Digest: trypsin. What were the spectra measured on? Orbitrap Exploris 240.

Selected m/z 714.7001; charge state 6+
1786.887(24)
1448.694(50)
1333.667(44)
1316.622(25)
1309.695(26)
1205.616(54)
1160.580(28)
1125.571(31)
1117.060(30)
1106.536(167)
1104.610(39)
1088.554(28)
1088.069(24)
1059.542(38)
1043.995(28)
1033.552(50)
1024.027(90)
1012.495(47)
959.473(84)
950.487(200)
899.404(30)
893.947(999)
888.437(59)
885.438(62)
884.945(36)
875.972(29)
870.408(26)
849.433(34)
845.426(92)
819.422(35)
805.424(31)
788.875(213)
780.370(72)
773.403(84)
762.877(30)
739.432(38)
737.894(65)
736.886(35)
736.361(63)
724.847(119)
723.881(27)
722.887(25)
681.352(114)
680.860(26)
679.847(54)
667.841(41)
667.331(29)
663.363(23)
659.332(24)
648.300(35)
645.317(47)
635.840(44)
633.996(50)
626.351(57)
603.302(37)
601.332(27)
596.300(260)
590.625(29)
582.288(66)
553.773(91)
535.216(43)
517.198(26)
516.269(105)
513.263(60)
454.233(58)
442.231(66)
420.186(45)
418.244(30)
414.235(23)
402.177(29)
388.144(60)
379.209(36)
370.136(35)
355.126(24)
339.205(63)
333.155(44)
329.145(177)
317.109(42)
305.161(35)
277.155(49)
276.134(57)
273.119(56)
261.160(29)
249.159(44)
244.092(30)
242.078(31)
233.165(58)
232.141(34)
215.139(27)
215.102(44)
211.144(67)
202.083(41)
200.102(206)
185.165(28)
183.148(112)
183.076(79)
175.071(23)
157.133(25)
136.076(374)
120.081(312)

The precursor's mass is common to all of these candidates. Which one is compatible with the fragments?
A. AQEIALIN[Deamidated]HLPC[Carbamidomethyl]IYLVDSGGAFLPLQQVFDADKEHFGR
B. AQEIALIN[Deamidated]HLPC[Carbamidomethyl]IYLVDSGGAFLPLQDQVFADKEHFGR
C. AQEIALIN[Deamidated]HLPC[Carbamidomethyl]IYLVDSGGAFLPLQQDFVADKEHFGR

B - AQEIALIN[Deamidated]HLPC[Carbamidomethyl]IYLVDSGGAFLPLQDQVFADKEHFGR.

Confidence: highly likely
What each peak is:
y(2) +GR	232.141
y(3) +F	379.209
y(4) +H	516.269
y(5) +E	645.317
y(6) +K	773.403
y(7) +D	888.437
y(8) +A	959.473
y(9) +F	1106.536
y(9)^2	553.773
y(10) +V	1205.616
y(10)^2	603.302
y(11) +Q	1333.667
y(11)^2	667.331
y(12) +D	1448.694
y(12)^2	724.847
y(13)^2 +Q	788.875
y(14)^2 +L	845.426
y(15) +P	1786.887
y(15)^2	893.947
y(15)^3	596.300
y(16)^2 +L	950.487
y(16)^3	633.996
y(17)^2 +F	1024.027
y(18)^2 +A	1059.542
y(19)^2 +G	1088.069
b(2) +AQ	200.102
b(3) +E	329.145
b(4) +I	442.231
b(5) +A	513.263
b(6) +L	626.351
b(7) +I	739.432
b(10) +N[Deamidated]HL	1104.610
b(11)^2 +P	601.332
b(12)^2 +C[Carbamidomethyl]	681.352
b(13)^2 +I	737.894
b(14)^2 +Y	819.422
b(15)^2 +L	875.972
y(7)-18	870.408
y(11)-17	1316.622
y(13)-17^2	780.370
y(15)-18^2	884.945
y(15)-17^2	885.438
b(2)-17	183.076
a(4)	414.235
int. LP-28	183.148
int. SGG	202.083
int. LP	211.144
int. VD	215.102
int. FL-28	233.165
int. QD	244.092
int. IY-28	249.159
int. FL	261.160
int. SGGA	273.119
int. GAF	276.134
int. IY	277.155
int. DSGG	317.109
int. GGAF	333.155
int. PLQ	339.205
int. PLQD	454.233
int. PLQDQ	582.288
Imm-F	120.081
Imm-Y	136.076